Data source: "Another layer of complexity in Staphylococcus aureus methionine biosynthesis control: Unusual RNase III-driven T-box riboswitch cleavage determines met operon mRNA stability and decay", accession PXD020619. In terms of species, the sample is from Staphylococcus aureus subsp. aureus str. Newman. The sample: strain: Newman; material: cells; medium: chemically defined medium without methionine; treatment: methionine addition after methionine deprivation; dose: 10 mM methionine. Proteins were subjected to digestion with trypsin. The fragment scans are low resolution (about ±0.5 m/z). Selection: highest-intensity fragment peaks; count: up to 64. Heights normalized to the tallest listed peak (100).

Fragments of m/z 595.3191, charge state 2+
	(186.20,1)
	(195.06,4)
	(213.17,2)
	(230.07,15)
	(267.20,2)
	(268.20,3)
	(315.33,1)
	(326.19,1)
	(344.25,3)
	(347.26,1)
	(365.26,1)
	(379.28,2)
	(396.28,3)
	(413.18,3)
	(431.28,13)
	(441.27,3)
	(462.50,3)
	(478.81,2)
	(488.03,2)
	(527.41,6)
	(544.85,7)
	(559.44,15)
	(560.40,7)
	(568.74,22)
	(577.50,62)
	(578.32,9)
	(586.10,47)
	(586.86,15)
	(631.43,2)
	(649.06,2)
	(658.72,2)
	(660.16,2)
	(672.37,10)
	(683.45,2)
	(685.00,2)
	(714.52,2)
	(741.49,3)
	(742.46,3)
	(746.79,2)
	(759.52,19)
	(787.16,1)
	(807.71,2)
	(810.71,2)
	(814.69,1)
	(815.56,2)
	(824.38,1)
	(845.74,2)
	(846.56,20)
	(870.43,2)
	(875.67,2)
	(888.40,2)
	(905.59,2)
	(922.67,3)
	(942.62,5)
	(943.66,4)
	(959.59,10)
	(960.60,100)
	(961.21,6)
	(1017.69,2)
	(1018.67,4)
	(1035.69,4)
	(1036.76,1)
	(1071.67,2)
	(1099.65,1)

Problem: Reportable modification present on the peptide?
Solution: Yes, a heavy SILAC label on K10.

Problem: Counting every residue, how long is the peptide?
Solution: 10 residues.

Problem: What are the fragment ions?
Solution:
- 213.17: b_2-NH3
- 230.07: b_2
- 268.20: y_2
- 344.25: b_3
- 413.18: b_4-H2O
- 431.28: b_4 or y_3
- 544.85: y_9++
- 559.44: y_4
- 560.40: y_4 isotope
- 586.10: precursor-H2O++
- 631.43: b_6
- 672.37: y_5
- 759.52: y_6 or b_7
- 846.56: y_7
- 922.67: b_8
- 942.62: y_8-H2O
- 960.60: y_8
- 1017.69: b_9-H2O
- 1018.67: b_9-NH3
- 1035.69: b_9
- 1036.76: b_9 isotope

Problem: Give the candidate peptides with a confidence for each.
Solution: TQNSSIQYLK[Label:13C(6)15N(2)], probability 99%